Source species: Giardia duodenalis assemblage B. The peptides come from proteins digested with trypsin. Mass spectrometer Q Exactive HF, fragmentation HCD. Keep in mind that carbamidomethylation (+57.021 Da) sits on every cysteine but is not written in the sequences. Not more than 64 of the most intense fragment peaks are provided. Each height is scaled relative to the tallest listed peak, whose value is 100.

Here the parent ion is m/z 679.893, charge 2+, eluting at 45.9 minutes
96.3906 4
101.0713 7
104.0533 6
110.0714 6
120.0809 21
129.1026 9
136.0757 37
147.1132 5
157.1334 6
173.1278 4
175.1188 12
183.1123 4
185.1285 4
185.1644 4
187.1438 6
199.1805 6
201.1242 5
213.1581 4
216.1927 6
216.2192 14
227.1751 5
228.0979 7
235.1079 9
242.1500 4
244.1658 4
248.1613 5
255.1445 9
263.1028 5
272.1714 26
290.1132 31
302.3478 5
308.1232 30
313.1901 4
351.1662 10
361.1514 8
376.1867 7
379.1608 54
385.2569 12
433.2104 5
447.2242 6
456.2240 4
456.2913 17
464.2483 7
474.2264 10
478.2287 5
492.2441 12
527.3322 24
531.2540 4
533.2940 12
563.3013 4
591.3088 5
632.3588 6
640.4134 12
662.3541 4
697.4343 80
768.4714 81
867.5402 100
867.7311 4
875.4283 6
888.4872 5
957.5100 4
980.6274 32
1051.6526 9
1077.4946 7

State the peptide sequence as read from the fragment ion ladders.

The neutral mass of the precursor (m/z 679.893, 2+) is 1357.771 Da.

The y ladder begins at 19.018 (water plus a proton) and is read from the C-terminus:
y1 175.1188: +156.1010 = R
y2 272.1714: +97.0526 = P
y3 385.2569: +113.0855 = L/I
y4 456.2913: +71.0344 = A
y5 527.3322: +71.0409 = A
y6 640.4134: +113.0812 = L/I
y7 697.4343: +57.0209 = G
y8 768.4714: +71.0371 = A
y9 867.5402: +99.0688 = V
y10 980.6274: +113.0872 = L/I
y11 1051.6526: +71.0252 = A
End of the y ladder to MH+: 307.13 = residues not identified by this step

b ions: N-terminus first, starting mass one proton (1.007):
b(n) 308.1232: +307.1159 = possibly C(+57.02) + F (order not shown)
b(n) 379.1608: +71.0376 = A
b(n) 492.2441: +113.0833 = L/I
b(n) 591.3088: +99.0647 = V
b(n) 662.3541: +71.0453 = A

Together the steps give <307.1159>ALVAGLAALPR, with each open stretch written as its mass. L stands for leucine or isoleucine, which have the same mass.

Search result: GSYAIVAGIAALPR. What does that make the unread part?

307.1159 = GSY (calculated 307.117)
Calculated mass 1357.772 Da; observed 1357.771 Da.

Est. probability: 0.99
Interpreted peaks:
  136.0757 imm(Y)
  157.1334 int. AI-CO
  175.1188 y1
  185.1285 int. AI
  185.1644 int. IV-CO
  213.1581 int. IV
  235.1079 int. YA
  242.1500 int. AGI
  255.1445 y2-NH3
  272.1714 y2
  290.1132 b3-H2O
  308.1232 b3
  351.1662 a4
  361.1514 b4-H2O
  379.1608 b4
  385.2569 y3
  456.2913 y4
  464.2483 a5
  492.2441 b5
  527.3322 y5
  591.3088 b6
  640.4134 y6
  662.3541 b7
  697.4343 y7
  768.4714 y8
  867.5402 y9
  980.6274 y10
  1051.6526 y11